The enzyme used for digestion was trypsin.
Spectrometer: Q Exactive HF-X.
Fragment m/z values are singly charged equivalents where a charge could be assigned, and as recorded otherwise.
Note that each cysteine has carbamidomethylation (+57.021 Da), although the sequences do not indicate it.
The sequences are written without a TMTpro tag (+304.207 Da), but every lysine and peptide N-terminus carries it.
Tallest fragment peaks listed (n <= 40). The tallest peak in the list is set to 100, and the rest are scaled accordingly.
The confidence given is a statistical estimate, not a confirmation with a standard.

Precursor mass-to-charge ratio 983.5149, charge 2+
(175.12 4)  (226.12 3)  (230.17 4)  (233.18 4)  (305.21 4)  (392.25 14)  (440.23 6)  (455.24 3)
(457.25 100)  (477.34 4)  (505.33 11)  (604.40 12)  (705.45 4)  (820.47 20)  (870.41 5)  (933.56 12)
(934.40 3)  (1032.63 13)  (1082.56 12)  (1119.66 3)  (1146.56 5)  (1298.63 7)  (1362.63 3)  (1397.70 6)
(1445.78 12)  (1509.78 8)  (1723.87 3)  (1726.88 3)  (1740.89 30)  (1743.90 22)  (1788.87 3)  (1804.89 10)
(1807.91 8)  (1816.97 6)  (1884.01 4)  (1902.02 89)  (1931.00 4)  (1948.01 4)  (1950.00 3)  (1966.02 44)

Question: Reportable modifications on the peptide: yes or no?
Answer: Yes, it has oxidation on M10.

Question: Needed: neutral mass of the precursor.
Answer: Result 1965.015 Da; calc: (m/z − 1.00728) × 2.

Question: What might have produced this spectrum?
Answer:
1) SIVTDLVSQM[Oxidation]DPQGR (firm)

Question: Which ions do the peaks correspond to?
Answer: 175.12 (y1); 457.25 (y4); 934.40 (y8); 1146.56 (y10); 1362.63 (y12); 392.25 (b1); 505.33 (b2); 604.40 (b3); 705.45 (b4); 820.47 (b5); 933.56 (b6); 1032.63 (b7); 1119.66 (b8); 1509.78 (b11); 440.23 (y4-NH3); 870.41 (y8-CH4SO); 1082.56 (y10-CH4SO); 1298.63 (y12-CH4SO); 1397.70 (y13-CH4SO); 1445.78 (b11-CH4SO); 477.34 (a2); 1966.02 (parent); 226.12 (int PQ); 305.21 (whole tag)